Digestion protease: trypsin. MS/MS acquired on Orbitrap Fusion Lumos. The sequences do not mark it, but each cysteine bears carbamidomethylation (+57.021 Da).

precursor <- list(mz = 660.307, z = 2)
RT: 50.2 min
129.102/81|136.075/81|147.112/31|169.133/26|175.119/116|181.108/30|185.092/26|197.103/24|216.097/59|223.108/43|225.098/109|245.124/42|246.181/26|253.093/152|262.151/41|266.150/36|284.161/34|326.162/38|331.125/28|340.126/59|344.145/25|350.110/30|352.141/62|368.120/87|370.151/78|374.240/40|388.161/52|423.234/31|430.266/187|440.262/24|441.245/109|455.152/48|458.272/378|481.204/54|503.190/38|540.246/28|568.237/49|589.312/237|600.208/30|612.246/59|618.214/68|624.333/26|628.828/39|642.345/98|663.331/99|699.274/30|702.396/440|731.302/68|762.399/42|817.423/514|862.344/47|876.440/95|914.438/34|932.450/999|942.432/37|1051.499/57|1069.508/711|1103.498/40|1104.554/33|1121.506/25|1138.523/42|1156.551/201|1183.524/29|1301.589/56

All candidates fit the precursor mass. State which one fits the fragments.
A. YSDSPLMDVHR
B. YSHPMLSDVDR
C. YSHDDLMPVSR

YSHDDLMPVSR, candidate C. Matched b and y ions by option: 3 for A, 5 for B and 14 for C.

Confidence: firm, 99%
Assignments: y8 (932.45), y9 (1069.51), y7 (817.42), y6 (702.40), y4 (458.27), y5 (589.31), y10 (1156.55), int. HD (253.09), y1 (175.12), int. SH (225.10), y4-17 (441.25), int. HDD (368.12), imm. Y (136.08), b3-18 (370.15), b5 (618.21), b6 (731.30), int. SHD (340.13), y9-18 (1051.50), int. HDDL (481.20), b3 (388.16), int. SHDD (455.15), b7 (862.34), a2 (223.11), y2-17 (245.12), y10-18 (1138.52), y2 (262.15), b4 (503.19), int. PVS-18 (266.15), y8-18 (914.44), int. PVS (284.16), b5-18 (600.21), int. DDL (344.15), y4-18 (440.26), int. SH-28 (197.10)